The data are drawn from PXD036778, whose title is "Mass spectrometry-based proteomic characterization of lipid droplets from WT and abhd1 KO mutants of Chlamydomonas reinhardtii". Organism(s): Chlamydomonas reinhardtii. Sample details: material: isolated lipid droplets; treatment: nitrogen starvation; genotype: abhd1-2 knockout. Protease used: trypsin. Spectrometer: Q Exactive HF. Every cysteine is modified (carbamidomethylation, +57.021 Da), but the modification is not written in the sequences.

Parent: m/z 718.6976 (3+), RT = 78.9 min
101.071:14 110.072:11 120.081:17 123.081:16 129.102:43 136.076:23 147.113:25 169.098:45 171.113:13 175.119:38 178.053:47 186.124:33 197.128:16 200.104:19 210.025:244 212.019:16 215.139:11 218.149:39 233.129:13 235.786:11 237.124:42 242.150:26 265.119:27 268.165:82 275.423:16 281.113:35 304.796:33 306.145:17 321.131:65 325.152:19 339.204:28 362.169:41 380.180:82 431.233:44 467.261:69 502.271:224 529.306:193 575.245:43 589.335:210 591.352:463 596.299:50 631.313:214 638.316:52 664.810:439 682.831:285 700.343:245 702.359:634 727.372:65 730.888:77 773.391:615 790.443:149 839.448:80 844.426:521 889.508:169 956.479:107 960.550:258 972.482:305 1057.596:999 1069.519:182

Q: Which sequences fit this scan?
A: IGKPDATQEELQAAAEAANAR (0.99)

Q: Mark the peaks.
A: y1 175.119, y4 431.233, y5 502.271, y6 631.313, y7 702.359, y8 773.391, y9 844.426, y10 972.482, b2 171.113, b10 1069.519, b13-NH3++ 682.831, immonium Q 101.071

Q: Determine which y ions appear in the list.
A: y1, y4, y5, y6, y7, y8, y9 and y10.

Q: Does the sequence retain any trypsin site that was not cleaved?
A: Count: 0.

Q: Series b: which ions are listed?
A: b2 and b10.

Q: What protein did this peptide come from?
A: MDR-like ABC transporter (CHLRE_17g725200v5, A0A2K3CQM8), residues 1261 to 1281.